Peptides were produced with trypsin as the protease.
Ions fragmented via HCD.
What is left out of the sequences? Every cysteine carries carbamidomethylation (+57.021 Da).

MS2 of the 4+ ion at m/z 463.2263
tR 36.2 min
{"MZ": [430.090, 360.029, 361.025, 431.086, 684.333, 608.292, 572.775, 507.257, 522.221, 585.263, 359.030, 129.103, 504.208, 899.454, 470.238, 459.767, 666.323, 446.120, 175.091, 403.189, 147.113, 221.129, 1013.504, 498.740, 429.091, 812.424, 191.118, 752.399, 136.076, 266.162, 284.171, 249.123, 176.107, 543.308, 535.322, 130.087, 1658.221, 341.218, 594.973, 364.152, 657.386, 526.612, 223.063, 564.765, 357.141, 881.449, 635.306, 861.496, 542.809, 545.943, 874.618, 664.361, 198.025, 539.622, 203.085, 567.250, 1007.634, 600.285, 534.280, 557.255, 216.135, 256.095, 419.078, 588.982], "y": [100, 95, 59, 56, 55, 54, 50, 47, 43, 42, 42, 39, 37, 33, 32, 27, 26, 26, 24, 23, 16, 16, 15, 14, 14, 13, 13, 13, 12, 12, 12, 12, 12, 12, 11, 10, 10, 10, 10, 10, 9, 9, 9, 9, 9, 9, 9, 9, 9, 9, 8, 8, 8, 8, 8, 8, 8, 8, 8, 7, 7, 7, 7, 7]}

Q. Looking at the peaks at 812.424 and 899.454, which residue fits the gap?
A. The separation is 87.030, consistent with serine (S) at residue mass 87.032.

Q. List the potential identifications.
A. FTDSAIAMNSKVN(+0.98)GEHK (almost certain, 99%)

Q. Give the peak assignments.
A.
  129.103 y1-18
  130.087 y1-17
  147.113 y1
  175.091 internal AM-28
  203.085 internal AM
  216.135 internal SK
  221.129 a2
  249.123 b2
  266.162 y2-18
  284.171 y2
  364.152 b3
  470.238 y4
  498.740 y9-17^2+
  504.208 b5-18
  507.257 y9^2+
  522.221 b5
  567.250 y5-18
  572.775 y10^2+
  585.263 y5
  608.292 y11^2+
  635.306 b6
  666.323 y6-18
  684.333 y6
  812.424 y7
  881.449 y8-18
  899.454 y8
  1013.504 y9

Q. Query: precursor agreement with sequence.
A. Theoretical m/z = 463.2242, thus error = +4.6 ppm.

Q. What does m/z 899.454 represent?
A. You are looking at y8 at m/z 899.454, which corresponds to the last 8 residues (SKVNGEHK), charge 1+.